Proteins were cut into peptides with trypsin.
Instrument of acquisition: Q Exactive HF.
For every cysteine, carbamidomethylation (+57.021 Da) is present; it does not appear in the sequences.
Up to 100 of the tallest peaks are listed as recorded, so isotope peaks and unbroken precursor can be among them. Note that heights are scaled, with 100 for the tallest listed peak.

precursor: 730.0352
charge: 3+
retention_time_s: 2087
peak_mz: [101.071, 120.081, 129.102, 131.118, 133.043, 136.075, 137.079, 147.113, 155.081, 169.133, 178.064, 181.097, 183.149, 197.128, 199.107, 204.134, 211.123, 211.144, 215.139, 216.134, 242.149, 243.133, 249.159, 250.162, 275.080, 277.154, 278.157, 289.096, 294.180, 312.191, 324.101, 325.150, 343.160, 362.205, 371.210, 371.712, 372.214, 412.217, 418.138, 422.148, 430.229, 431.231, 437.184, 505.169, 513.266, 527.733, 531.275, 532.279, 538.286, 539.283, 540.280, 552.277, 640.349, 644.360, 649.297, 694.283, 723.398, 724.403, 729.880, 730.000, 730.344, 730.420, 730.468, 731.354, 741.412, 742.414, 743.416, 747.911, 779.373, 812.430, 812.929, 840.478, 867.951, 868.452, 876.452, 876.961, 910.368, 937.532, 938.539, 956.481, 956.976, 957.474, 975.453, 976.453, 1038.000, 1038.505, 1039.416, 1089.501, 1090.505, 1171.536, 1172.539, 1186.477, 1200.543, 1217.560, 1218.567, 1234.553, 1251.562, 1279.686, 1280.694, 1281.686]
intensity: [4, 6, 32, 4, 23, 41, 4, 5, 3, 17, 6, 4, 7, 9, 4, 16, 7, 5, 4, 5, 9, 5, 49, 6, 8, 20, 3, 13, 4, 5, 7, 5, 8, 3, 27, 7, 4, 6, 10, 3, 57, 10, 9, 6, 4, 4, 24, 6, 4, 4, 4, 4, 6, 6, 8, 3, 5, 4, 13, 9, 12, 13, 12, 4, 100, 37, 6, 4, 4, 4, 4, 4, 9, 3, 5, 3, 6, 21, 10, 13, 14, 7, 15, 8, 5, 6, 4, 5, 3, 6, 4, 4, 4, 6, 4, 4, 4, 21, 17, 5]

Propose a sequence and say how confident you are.
LYSQESKPGCTPVPITPEGK, probability 0.99

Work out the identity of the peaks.
y7 at 741.412 | y4 at 430.229 | a2 at 249.159 | imm(Y) at 136.075 | y7 M+1 at 742.414 | y1-H2O at 129.102 | y7 2+ at 371.210 | y5 at 531.275 | imm(C(cam)) at 133.043 | y9 at 937.532 | b2 at 277.154 | internal-PV-CO at 169.133 | y2 at 204.134 | y18 2+ M+1 at 956.976 | y18 2+ at 956.481 | y4 M+1 at 431.231 | y9 M+1 at 938.539 | internal-PV at 197.128 | y7 2+ M+1 at 371.712 | internal-PI-CO at 183.149 | y18 2+ M+2 at 957.474 | y19 2+ M+1 at 1038.505 | a2 M+1 at 250.162 | y6 at 644.360 | y5 M+1 at 532.279 | y7 M+2 at 743.416 | y4-H2O at 412.217 | internal-SK at 216.134 | internal-PIT at 312.191 | y7-H2O at 723.398 | internal-PI at 211.144 | y1 at 147.113 | y19 2+ at 1038.000 | internal-PITPE at 538.286 | internal-IT at 215.139 | imm(Y) M+1 at 137.079 | y7 2+ M+2 at 372.214 | y7-H2O M+1 at 724.403 | imm(Q) at 101.071 | internal-TP-H2O at 181.097 | y8 at 840.478 | internal-TP at 199.107 | internal-PVP at 294.180 | y5-H2O at 513.266 | b11 at 1251.562 | b2 M+1 at 278.157 | internal-PG at 155.081 | y7-H2O 2+ at 362.205

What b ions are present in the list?
b2 and b11.

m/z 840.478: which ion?
mz=840.478; ion=y8; description=the last 8 residues (VPITPEGK), charge 1+